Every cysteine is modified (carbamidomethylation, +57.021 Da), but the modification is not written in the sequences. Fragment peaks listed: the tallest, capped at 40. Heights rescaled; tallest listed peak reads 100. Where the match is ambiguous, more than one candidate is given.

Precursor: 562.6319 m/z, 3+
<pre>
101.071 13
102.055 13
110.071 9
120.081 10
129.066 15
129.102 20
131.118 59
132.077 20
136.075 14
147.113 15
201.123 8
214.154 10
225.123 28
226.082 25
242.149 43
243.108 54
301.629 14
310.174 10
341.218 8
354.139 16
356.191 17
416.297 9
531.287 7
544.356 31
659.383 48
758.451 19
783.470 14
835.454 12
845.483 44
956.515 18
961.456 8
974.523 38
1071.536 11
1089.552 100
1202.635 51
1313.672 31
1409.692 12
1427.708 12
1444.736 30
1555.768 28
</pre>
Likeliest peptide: LQNQIDESVDQLRK - 99%
Formula: C70H120N22O26
Calculated mass: 1684.8744 Da
Explained intensity: 72%
Bond coverage: 11 of 13
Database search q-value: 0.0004
Stretches of unproven order: L1-Q2, L12-R13
Annotated peaks: Q immonium 101.07, E immonium 102.06, y1-H2O 129.10, y1 147.11, a2 214.15, b2-NH3 225.12, b2 242.15, QN internal 243.11, b3 356.19, y3 416.30, y4 544.36, y5 659.38, y6 758.45, y7 845.48, y8-H2O 956.52, y8 974.52, y9-H2O 1071.54, y9 1089.55, y10 1202.64, y11-NH3 1313.67, y12-NH3 1427.71, y12 1444.74, y13-NH3 1555.77

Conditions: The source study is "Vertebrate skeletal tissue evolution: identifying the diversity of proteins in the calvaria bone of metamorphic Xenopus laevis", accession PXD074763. Biological source: Xenopus laevis. Experimental condition: material: calvaria bone (frontoparietal); time: stage NF60 (metamorphic tadpole). enzyme=trypsin. Acquired on Q Exactive HF-X. Note that fragments of known charge are reported as if singly charged.